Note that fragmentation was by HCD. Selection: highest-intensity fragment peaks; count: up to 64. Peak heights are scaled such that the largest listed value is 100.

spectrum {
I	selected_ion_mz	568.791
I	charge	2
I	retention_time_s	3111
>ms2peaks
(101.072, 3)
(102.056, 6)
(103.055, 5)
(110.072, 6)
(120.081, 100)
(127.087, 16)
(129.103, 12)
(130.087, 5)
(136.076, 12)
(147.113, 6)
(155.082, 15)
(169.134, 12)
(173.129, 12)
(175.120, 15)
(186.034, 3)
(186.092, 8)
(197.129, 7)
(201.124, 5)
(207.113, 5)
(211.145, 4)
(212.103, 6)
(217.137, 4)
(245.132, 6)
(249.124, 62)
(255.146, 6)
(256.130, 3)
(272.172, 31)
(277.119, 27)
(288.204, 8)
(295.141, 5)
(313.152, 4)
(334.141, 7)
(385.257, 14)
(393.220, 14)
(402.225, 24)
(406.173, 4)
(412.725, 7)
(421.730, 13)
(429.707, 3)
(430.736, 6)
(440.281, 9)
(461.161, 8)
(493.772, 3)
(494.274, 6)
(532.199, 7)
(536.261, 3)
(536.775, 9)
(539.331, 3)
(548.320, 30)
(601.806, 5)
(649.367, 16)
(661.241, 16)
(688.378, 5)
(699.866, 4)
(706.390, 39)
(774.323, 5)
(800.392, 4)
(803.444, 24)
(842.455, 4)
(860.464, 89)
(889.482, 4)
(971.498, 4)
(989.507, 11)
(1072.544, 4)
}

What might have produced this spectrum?
FEGPGTYIPR
Confidence in the match: 0.99
Also possible: none

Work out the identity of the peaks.
175.120: y1
272.172: y2
385.257: y3
548.320: y4
649.367: y5
706.390: y6
803.444: y7
402.225: y7^2
860.464: y8
430.736: y8^2
989.507: y9
277.119: b2
334.141: b3
255.146: y2-NH3
688.378: y6-H2O
393.220: y7-H2O^2
842.455: y8-H2O
421.730: y8-H2O^2
971.498: y9-H2O
249.124: a2
127.087: int. GP-CO
155.082: int. GP
211.145: int. IP
212.103: int. GPG
256.130: int. PGT
313.152: int. GPGT
102.056: imm E
120.081: imm F
136.076: imm Y

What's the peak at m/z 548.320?
That's y4 at m/z 548.320, in other words the last 4 residues (YIPR), charge 1+.

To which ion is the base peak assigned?
For m/z 120.081, the assignment is imm F: the immonium ion of phenylalanine.